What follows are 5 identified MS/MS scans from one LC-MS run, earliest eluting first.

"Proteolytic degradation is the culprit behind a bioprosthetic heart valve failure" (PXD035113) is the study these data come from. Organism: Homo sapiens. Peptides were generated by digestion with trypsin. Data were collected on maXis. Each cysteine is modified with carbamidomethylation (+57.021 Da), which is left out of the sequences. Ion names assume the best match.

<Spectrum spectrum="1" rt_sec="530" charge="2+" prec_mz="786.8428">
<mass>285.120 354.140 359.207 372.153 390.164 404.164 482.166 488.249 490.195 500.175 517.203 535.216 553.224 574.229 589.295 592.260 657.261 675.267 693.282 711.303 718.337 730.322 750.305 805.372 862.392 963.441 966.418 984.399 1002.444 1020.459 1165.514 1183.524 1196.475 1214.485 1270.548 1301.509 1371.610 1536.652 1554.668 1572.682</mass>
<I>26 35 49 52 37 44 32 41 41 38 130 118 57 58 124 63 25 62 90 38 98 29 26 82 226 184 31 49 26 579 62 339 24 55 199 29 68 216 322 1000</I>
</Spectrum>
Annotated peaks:
* 285.120 = b4-H2O
* 359.207 = y3
* 372.153 = b5-H2O
* 390.164 = b5
* 488.249 = y4
* 535.216 = b6-H2O
* 553.224 = b6
* 589.295 = y5
* 592.260 = y11++
* 693.282 = b8-H2O
* 711.303 = b8
* 718.337 = y6
* 750.305 = b9-H2O
* 805.372 = y7
* 862.392 = y8
* 963.441 = y9
* 984.399 = b11
* 1002.444 = y10-H2O
* 1020.459 = y10
* 1165.514 = y11-H2O
* 1183.524 = y11
* 1196.475 = b13-H2O
* 1214.485 = b13
* 1270.548 = y12
* 1301.509 = b14
* 1371.610 = y13
* 1572.682 = precursor
Candidates, best first:
1) GGSTSYGTGSETESPR | 0.99
Modified residues: none; Molecular formula: C62H97N19O29; Mass error: +0.7 ppm; From protein: Fibrinogen alpha chain (FGA, P02671)

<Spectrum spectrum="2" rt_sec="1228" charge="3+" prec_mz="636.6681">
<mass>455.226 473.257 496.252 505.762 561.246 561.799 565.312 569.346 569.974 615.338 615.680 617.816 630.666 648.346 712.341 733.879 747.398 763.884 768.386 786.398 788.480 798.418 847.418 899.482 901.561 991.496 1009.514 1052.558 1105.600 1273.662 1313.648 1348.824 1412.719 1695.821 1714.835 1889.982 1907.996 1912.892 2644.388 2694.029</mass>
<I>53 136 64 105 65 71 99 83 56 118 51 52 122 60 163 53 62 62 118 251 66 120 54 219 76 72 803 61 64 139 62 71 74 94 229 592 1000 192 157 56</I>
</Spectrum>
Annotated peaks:
* 496.252 = y8-H2O++
* 561.799 = y9++
* 565.312 = y4
* 569.974 = y14+++
* 615.338 = precursor-CH4SO+++
* 630.666 = precursor-H2O+++
* 648.346 = y5-CH4SO
* 712.341 = y5
* 733.879 = y12++
* 768.386 = b7-H2O
* 786.398 = b7
* 899.482 = b8
* 991.496 = y8-H2O
* 1009.514 = y8
* 1907.996 = precursor
Candidates, best first:
1) EALKESQLPTVM[Oxidation]DFRK | 0.90
Modified residues: oxidation on M12; Molecular formula: C83H138N22O27S; Mass error: +0.1 ppm; From protein: Apolipoprotein B-100 (APOB, P04114)

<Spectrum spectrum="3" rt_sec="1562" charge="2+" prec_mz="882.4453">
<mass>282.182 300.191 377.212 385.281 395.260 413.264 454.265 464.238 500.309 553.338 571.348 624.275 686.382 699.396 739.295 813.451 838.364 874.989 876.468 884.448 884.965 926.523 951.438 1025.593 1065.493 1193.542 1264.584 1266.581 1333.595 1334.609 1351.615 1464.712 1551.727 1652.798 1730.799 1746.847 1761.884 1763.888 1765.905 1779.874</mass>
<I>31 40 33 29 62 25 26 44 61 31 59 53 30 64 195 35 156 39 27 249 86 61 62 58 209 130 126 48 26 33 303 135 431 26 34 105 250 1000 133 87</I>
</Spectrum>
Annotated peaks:
* 282.182 = b3-H2O
* 300.191 = b3
* 395.260 = b4-H2O
* 464.238 = y4
* 500.309 = b5
* 553.338 = b6-H2O
* 571.348 = b6
* 624.275 = y5
* 699.396 = b7
* 739.295 = y6
* 813.451 = b8
* 838.364 = y7
* 926.523 = b9
* 951.438 = y8
* 1025.593 = b10
* 1065.493 = y9
* 1193.542 = y10
* 1264.584 = y11
* 1333.595 = y12-H2O
* 1334.609 = y12-NH3
* 1351.615 = y12
* 1464.712 = y13
* 1551.727 = y14
* 1763.888 = precursor
Candidates, best first:
1) LVSLSAQNLVDCSTEK | 0.99
Modified residues: only the fixed ones; Molecular formula: C73H126N20O28S; Mass error: -0.6 ppm; From protein: Cathepsin S (CTSS, P25774)

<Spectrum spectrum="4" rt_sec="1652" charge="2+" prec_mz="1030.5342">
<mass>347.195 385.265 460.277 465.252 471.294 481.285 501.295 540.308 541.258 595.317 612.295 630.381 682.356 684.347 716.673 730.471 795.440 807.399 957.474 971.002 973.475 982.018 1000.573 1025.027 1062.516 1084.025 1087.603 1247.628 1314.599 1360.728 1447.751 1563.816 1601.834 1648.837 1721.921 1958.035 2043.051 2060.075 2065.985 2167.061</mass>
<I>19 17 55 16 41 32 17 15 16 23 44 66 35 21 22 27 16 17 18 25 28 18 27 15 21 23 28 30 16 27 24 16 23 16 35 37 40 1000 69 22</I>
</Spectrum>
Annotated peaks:
* 347.195 = y3
* 460.277 = y4
* 481.285 = b6-H2O
* 595.317 = b7-H2O
* 630.381 = y6
* 682.356 = b8-H2O
* 795.440 = b9-H2O
* 973.475 = b10
* 1000.573 = y10
* 1087.603 = y11
* 1247.628 = y12
* 1314.599 = b14-NH3
* 1360.728 = y13
* 1447.751 = y14
* 1648.837 = y16
* 2060.075 = precursor
Candidates, best first:
1) VGLAASNSLCSPSSVAVIEAK | 0.90
Modified residues: only the fixed ones; Molecular formula: C87H150N24O31S; Mass error: -3.9 ppm; From protein: ADAM DEC1 (ADAMDEC1, O15204)

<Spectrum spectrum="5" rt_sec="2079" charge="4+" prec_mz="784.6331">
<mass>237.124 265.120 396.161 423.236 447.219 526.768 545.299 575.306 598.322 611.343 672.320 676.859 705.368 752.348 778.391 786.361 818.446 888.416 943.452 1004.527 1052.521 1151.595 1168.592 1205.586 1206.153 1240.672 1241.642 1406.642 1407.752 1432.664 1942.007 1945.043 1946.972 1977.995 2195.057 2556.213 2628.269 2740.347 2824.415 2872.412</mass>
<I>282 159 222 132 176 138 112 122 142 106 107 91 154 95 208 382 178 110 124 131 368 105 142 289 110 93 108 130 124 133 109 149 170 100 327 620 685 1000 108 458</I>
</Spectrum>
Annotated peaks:
* 237.124 = a2
* 265.120 = b2
* 396.161 = b3
* 526.768 = y9++
* 575.306 = y5
* 1052.521 = y9
* 1151.595 = y10
* 2195.057 = y19
* 2556.213 = y22
* 2740.347 = y24
Candidates, best first:
1) TYMLAFDVNDEKNWGLSVYADKPETTK | 0.90
Modified residues: none; Molecular formula: C141H211N33O46S; Mass error: +4.0 ppm; From protein: Alpha-1-acid glycoprotein 1 (ORM1, P02763)